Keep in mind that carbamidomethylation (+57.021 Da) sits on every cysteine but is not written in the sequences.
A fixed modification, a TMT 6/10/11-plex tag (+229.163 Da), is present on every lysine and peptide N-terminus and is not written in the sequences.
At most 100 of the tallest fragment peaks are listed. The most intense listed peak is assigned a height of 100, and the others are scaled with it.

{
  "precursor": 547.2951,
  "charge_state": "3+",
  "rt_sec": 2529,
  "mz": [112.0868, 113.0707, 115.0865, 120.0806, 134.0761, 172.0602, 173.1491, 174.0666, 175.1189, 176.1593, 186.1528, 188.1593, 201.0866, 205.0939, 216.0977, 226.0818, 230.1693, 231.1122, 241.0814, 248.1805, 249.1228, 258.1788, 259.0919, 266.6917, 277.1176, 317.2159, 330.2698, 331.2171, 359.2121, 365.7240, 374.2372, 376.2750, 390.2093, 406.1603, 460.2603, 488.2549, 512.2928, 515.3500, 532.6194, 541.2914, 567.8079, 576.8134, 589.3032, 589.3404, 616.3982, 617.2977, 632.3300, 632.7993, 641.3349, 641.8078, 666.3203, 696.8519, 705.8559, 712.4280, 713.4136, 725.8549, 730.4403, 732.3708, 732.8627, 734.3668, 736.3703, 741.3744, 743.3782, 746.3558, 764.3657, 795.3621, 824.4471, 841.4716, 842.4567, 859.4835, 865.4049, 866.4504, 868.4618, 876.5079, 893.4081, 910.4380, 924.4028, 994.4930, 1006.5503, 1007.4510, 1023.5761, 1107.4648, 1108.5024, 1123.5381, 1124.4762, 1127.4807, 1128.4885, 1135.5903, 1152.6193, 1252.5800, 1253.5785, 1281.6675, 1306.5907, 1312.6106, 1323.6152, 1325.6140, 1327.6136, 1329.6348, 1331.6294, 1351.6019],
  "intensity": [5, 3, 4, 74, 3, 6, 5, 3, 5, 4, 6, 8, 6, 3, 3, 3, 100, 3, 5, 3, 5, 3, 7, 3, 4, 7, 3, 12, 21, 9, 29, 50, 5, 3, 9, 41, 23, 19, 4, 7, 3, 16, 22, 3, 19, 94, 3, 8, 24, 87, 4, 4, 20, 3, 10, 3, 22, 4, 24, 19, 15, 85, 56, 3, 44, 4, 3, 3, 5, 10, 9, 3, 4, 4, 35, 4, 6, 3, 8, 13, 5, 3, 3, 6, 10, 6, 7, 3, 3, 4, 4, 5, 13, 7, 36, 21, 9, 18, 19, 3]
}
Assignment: EEEFENTRK (high)
Mods: only the fixed ones; Chemical formula: C65[13C]8H116N16[15N]2O24; Precursor error: +1.0 ppm; Intensity explained: 57%; Cleavages seen: 8 of 8; Observed mass: 1638.863 Da
Labelled peaks: 112.0868 [imm(R-NH3)] | 120.0806 [imm(F)] | 216.0977 [NT internal] | 230.1693 [whole tag] | 241.0814 [EE-H2O internal] | 249.1228 [EF-CO internal] | 258.1788 [y2-NH3(2+)] | 259.0919 [EE internal] | 266.6917 [y2(2+)] | 277.1176 [EF internal] | 317.2159 [y3(2+)] | 331.2171 [a1] | 359.2121 [b1] | 365.7240 [y4-NH3(2+)] | 374.2372 [y4(2+)] | 376.2750 [y1] | 406.1603 [EEF internal] | 460.2603 [a2] | 488.2549 [b2] | 512.2928 [y6(2+)] | 515.3500 [y2-NH3] | 541.2914 [precursor-H2O(3+)] | 567.8079 [y7-H2O(2+)] | 576.8134 [y7(2+)] | 589.3032 [a3] | 616.3982 [y3-NH3] | 617.2977 [b3] | 632.3300 [y8-H2O(2+)] | 632.7993 [b8(2+)] | 641.3349 [y8(2+)] | 730.4403 [y4-NH3] | 736.3703 [a4] | 746.3558 [b4-H2O] | 764.3657 [b4] | 859.4835 [y5-NH3] | 876.5079 [y5] | 893.4081 [b5] | 1006.5503 [y6-NH3] | 1007.4510 [b6] | 1023.5761 [y6] | 1108.5024 [b7] | 1135.5903 [y7-NH3] | 1152.6193 [y7] | 1281.6675 [y8]

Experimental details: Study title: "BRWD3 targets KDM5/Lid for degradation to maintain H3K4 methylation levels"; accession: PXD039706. The sample was obtained from Drosophila melanogaster. Conditions of this sample: material: embryos; time: 18-24 h after egg laying; extract: anti-HA immunoprecipitation; mixed conditions: BRWD3-HA IP and Oregon-R control IP, 3 replicates each. Protease for the digest: trypsin. Recorded with HCD fragmentation (instrument: Orbitrap Fusion).